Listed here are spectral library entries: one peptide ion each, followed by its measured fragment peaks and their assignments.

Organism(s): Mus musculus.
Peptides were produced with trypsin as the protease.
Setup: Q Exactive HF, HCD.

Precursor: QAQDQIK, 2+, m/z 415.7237
110.07	24	?
112.09	13	?
115.09	10	?
116.07	13	?
127.09	10	?
129.07	17	?
129.10	72	y1-H2O
130.09	57	y1-NH3
133.06	8	?
147.11	69	y1
154.10	23	?
155.08	80	?
157.11	13	?
158.09	25	?
172.11	13	a2
175.12	100	?
182.09	27	b2-H2O
183.08	32	b2-NH3
185.17	28	?
197.13	12	?
199.07	10	?
199.11	10	?
200.10	16	b2
226.08	10	?
227.07	13	?
227.10	7	?
244.09	40	?
257.16	8	?
258.15	12	?
260.20	24	y2
288.20	44	?
310.15	11	b3-H2O
311.14	20	b3-NH3
327.13	7	?
355.13	26	?
370.25	10	y3-H2O
371.23	27	y3-NH3
372.15	12	int QDQ
388.26	9	y3
399.20	9	?
406.72	20	precursor-H2O++
407.22	24	?
425.18	40	b4-H2O
426.16	8	b4-NH3
431.31	8	?
442.21	20	?
450.27	10	?
498.23	7	?
503.28	29	y4
504.28	15	?
515.26	11	?
520.23	17	?
526.23	13	?
543.25	29	?
544.39	8	?
546.29	9	?
553.24	48	b5-H2O
614.32	37	y5-NH3
619.30	28	?
631.34	13	y5
656.34	9	?
673.44	11	?
674.35	13	?
802.48	14	?
Assignment confidence: almost certain, 99%

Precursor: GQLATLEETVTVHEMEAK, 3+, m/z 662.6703
110.07	32	imm(H)
119.08	10	?
120.08	49	?
129.07	20	?
129.10	40	y1-H2O
130.09	17	y1-NH3
130.73	6	?
136.08	17	?
141.07	14	?
147.11	20	y1
151.93	7	?
152.03	19	?
157.13	10	?
169.06	57	b2-NH3
173.13	17	?
175.12	8	?
183.15	12	?
185.13	11	?
186.09	100	b2
187.14	38	?
191.12	15	?
195.08	9	?
197.13	9	?
200.14	6	y2-H2O
212.10	8	?
213.09	8	?
215.14	28	?
218.15	16	y2
230.11	21	?
231.10	7	?
241.08	7	?
243.13	15	?
254.15	8	?
257.12	7	?
259.09	9	?
268.17	12	int LAT-H2O
282.16	6	?
286.18	10	int LAT
299.17	18	b3
303.30	13	?
303.32	10	?
372.18	10	int LEE
391.20	8	?
435.20	7	?
467.23	7	int TVHE
527.19	9	int HEME
549.28	8	?
607.27	8	y5
705.37	12	?
744.34	28	y6
836.41	12	?
843.40	11	y7
926.43	7	?
944.45	26	y8
977.51	12	?
1043.52	11	y9
1096.56	10	?
1106.55	8	?
1144.57	14	y10
1354.28	6	?
1375.07	6	?
1402.65	7	y12
1403.65	8	y12 iso1
1544.12	7	?
Assignment confidence: almost certain, 99%

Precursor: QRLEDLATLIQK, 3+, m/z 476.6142
110.07	8	?
120.08	37	?
129.10	47	y1-H2O
130.09	19	y1-NH3
131.12	6	?
136.08	13	?
147.11	29	y1
159.09	13	?
171.08	50	?
175.12	16	?
183.15	17	?
187.14	19	?
199.18	40	?
200.14	7	?
201.12	32	?
210.22	5	?
211.14	11	?
215.14	20	?
218.15	6	?
219.08	33	?
227.18	21	?
228.13	9	?
229.12	9	?
230.15	6	?
232.14	9	?
239.15	10	?
240.13	12	?
242.15	11	?
247.07	11	?
248.16	19	?
257.16	22	y2-H2O
258.15	40	y2-NH3
268.14	14	b2-NH3
268.17	15	?
275.17	21	y2
284.12	7	?
285.17	6	b2
303.31	6	?
341.22	8	?
365.22	12	?
381.22	6	b3-NH3
388.26	25	y3
397.21	8	?
425.26	8	?
479.26	6	?
501.34	14	y4
510.27	6	b4-NH3
527.29	10	b4
570.34	7	?
592.35	14	?
602.39	22	y5
614.35	25	?
624.31	8	b5-H2O
625.29	20	b5-NH3
642.32	100	b5
644.37	11	?
673.43	16	y6
705.43	8	?
706.43	11	?
724.43	8	?
726.38	5	?
727.43	9	?
743.44	12	?
755.41	22	b6
Assignment confidence: almost certain, 99%